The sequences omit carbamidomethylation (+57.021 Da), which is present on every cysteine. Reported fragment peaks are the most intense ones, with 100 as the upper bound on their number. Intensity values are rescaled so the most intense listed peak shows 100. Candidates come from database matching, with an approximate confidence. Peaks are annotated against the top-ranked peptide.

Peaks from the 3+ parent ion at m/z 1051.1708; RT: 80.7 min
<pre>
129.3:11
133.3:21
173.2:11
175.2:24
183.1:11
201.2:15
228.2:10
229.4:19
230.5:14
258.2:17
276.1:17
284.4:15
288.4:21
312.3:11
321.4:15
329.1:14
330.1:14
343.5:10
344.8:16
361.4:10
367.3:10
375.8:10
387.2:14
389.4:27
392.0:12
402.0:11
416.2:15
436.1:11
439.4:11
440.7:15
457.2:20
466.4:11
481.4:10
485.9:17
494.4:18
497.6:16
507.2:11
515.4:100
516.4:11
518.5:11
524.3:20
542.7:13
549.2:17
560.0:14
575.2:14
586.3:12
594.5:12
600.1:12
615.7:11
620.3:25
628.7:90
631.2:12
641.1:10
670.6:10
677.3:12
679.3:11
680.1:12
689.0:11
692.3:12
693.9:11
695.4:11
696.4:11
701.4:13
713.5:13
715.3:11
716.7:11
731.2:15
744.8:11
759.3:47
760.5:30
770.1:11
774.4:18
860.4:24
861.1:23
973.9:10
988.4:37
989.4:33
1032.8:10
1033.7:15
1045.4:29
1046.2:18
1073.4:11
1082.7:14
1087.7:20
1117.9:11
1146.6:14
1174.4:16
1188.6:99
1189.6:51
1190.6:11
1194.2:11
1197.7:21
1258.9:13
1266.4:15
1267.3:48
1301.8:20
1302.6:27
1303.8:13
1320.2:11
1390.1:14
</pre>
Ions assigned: 175.2 (y1 +R) | 288.4 (y2 +L) | 515.4 (y4 +NI) | 628.7 (y5 +I) | 860.4 (y7 +TM) | 988.4 (y8 +Q) | 1087.7 (y9 +V) | 1188.6 (y10 +T) | 1301.8 (y11 +I) | 1073.4 (y18++) | 1174.4 (y20++ +DS) | 229.4 (b2 +LD) | 389.4 (b3 +C) | 549.2 (b4 +C) | 620.3 (b5 +A) | 677.3 (b6 +G) | 1082.7 (b19++) | 1146.6 (b20++ +Q) | 201.2 (a2 or y3++) | 759.3 (y6 or y13++) | 1045.4 (parent-H2O+++) | 516.4 (y4 M+1) | 1189.6 (y10 M+1)
Candidates:
1. LDCCAGQDSLEKQEESITVQTMINILR, high
Modified residues: only the fixed ones | Theoretical neutral mass: 3150.4995 Da | Explained intensity: 40% | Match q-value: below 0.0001 | Precursor neutral mass: 3150.491 Da | Residues the ladder does not order: L1-D2, D8-S9, L10-S16, T21-M22, N24-I25

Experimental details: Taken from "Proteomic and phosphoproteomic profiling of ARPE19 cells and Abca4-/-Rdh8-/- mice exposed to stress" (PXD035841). The study's record names Homo sapiens and Mus musculus. The sample: genotype: Abca4-/-Rdh8-/- double knockout; material: retina. The proteins underwent trypsin digestion. Fragmentation: HCD; instrument: Orbitrap Fusion Lumos. Fragments were measured at unit resolution, so match them within 0.5 m/z.